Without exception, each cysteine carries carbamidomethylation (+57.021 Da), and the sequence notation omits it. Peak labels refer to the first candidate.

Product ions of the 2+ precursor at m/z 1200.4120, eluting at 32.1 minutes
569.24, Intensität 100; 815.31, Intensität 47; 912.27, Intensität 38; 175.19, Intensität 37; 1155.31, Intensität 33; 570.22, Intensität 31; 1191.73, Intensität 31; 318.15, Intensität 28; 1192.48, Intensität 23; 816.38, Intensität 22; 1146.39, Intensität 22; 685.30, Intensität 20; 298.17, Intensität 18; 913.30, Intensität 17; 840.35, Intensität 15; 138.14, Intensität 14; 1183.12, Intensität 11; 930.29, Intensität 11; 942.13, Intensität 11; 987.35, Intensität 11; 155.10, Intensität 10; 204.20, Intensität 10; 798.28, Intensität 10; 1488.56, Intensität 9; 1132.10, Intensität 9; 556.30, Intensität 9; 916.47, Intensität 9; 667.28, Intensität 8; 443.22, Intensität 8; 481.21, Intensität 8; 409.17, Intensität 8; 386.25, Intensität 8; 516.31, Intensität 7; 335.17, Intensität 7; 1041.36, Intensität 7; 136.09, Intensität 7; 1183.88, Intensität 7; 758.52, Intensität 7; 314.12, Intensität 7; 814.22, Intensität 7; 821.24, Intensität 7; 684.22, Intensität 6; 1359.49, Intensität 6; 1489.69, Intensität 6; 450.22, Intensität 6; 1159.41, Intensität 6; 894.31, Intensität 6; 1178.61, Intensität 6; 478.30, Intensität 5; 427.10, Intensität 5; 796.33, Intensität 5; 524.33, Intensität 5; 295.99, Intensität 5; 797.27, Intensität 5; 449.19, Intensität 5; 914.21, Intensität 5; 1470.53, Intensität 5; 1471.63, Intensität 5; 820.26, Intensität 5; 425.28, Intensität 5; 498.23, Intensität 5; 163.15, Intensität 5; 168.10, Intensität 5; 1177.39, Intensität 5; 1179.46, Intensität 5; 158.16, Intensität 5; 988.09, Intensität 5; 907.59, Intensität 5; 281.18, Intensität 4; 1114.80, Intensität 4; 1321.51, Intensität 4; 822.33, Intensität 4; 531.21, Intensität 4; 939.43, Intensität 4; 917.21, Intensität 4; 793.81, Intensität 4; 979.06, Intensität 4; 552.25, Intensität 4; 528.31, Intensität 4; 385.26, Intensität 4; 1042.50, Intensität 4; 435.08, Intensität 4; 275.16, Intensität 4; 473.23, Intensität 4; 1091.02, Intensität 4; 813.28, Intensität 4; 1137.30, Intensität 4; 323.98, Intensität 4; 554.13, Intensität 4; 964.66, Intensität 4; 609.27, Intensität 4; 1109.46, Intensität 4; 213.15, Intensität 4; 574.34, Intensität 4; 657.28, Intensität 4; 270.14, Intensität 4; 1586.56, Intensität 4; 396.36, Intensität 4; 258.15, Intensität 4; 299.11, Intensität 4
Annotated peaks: 175.19 [y1+], 335.17 [y2+], 498.23 [y3+], 569.24 [y4+], 684.22 [y5+], 815.31 [y6+], 930.29 [y7+], 1146.39 [y9+], 1359.49 [y11+], 1488.56 [y12+], 1132.10 [y18++], 298.17 [b2+], 449.19 [b3+], 609.27 [b4+], 912.27 [b7+], 916.47 [b15++], 158.16 [y1-NH3+], 318.15 [y2-NH3+], 481.21 [y3-NH3+], 552.25 [y4-NH3+], 667.28 [y5-NH3+], 798.28 [y6-NH3+], 1586.56 [y13-NH3+], 894.31 [b7-H2O+], 270.14 [a2+], 1191.73 [parent-H2O++], 136.09 [Imm-Y], 570.22 [y4+ isotope], 816.38 [y6+ isotope], 1489.69 [y12+ isotope]
Putative peptide: HCECSTDEVNSEDMDAYCR + a sodium ion in place of a proton (+21.982 Da) (site open) 0.90
From protein: Integrin beta-1 (ITGB1, P05556)
Measured neutral mass: 2398.809 Da

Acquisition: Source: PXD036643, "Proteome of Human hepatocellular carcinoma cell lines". Species sampled: Homo sapiens. Sample conditions: run type: fraction series; strain: HCCLM3; material: cultured cells; health: hepatocellular carcinoma; medium: DMEM with 10% fetal bovine serum; extract: whole-cell lysate tryptic peptides, high-pH reversed-phase fractionated; fraction: 1. Proteolytic enzyme: trypsin. Instrument: Q Exactive HF, HCD. Fragment m/z values are accurate only to about 0.5.